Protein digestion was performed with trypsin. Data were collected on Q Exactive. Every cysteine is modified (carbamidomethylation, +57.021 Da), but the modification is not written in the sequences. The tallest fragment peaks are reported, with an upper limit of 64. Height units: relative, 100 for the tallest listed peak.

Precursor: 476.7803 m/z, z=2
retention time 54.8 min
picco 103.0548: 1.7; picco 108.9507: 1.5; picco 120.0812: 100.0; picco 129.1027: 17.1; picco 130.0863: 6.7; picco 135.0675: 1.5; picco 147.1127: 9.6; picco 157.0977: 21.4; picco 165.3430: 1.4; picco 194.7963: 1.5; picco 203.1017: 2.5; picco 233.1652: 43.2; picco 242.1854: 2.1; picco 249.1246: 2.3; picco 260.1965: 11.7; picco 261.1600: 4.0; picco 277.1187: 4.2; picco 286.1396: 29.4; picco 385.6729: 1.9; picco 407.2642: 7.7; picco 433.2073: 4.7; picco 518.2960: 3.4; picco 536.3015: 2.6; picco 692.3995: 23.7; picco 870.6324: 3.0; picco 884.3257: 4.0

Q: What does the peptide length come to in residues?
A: 8 residues.

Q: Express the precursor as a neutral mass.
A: Applying (m/z − 1.00728) × 2 yields 951.546 Da.

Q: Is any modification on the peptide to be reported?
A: No.

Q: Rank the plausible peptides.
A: FIGVEFLK, probability 99%

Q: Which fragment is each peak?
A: 120.0812: imm F; 233.1652: a2; 286.1396: int(GVE); 692.3995: y6; 157.0977: int(GV); 129.1027: y1-H2O; 260.1965: y2; 147.1127: y1; 407.2642: y3; 130.0863: y1-NH3; 433.2073: int(GVEF); 277.1187: int(EF); 261.1600: b2; 518.2960: y4-H2O; 536.3015: y4; 249.1246: int(EF-CO); 242.1854: y2-H2O

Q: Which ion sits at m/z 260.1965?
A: Ion: y2. m/z: 260.1965. Corresponds to the last 2 residues (LK), charge 1+.

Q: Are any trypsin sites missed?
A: Zero.

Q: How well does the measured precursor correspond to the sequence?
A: Error +3.2 ppm vs. calculated m/z 476.7788.

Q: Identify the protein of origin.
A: Aminoglycoside phosphotransferase domain-containing protein (TPE_1761, S5ZVD0, Treponema pedis), residues 476 to 483.